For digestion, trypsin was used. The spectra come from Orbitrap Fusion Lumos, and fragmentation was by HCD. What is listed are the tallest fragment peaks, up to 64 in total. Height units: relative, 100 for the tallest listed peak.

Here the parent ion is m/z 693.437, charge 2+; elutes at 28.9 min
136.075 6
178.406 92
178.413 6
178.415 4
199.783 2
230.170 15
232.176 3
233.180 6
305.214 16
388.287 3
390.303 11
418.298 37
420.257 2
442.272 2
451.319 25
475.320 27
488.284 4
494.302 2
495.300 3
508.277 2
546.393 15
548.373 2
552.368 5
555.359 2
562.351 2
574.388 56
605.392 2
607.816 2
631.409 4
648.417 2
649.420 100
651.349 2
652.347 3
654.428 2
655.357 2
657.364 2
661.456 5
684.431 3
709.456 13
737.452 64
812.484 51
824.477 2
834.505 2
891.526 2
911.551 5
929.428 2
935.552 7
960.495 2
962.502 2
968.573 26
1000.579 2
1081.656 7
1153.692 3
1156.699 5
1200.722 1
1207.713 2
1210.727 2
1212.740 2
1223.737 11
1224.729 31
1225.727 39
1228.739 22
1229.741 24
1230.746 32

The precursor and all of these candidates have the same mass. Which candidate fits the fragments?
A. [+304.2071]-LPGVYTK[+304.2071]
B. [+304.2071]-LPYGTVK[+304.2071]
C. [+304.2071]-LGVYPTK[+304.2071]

Choice C ([+304.2071]-LGVYPTK[+304.2071]).

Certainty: secure
Annotation:
451.319  y1
552.368  y2
649.420  y3
812.484  y4
911.551  y5
968.573  y6
418.298  b1
475.320  b2
574.388  b3
737.452  b4
834.505  b5
935.552  b6
631.409  y3-H2O
390.303  a1
546.393  a3
709.456  a4
684.431  precursor-H2O^2+
136.075  imm Y
305.214  tag ion